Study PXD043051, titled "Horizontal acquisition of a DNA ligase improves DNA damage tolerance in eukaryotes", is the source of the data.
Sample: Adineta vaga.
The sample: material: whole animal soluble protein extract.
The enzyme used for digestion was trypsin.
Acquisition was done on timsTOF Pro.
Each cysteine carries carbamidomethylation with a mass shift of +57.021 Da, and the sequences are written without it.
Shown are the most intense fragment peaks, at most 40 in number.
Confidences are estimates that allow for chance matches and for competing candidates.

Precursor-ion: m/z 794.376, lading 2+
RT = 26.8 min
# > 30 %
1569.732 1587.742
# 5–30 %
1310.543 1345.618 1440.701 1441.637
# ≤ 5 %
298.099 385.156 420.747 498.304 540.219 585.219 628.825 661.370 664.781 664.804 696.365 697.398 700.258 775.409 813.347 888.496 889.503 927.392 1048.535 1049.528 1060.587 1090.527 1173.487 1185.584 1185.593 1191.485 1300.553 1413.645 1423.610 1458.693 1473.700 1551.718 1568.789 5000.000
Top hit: ELCHCLNYTHLK (high, 99%)
Formula: C68H106N20O20S2 | Monoisotopic mass: 1586.7334 Da | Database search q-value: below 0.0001 | Precursor neutral mass: 1586.737 Da | Order not fixed by the main ion series: none
Matched peaks: 385.156 = b3-H2O, 498.304 = y4, 540.219 = b4, 661.370 = y5, 664.781 = b10^2+, 664.804 = y10-NH3^2+, 700.258 = b5, 775.409 = y6, 813.347 = b6, 888.496 = y7, 927.392 = b7, 1048.535 = y8, 1173.487 = b9-H2O, 1185.584 = y9, 1191.485 = b9, 1310.543 = b10-H2O, 1345.618 = y10, 1413.645 = a11, 1423.610 = b11-H2O, 1440.701 = y11-H2O, 1441.637 = b11, 1458.693 = y11, 1587.742 = precursor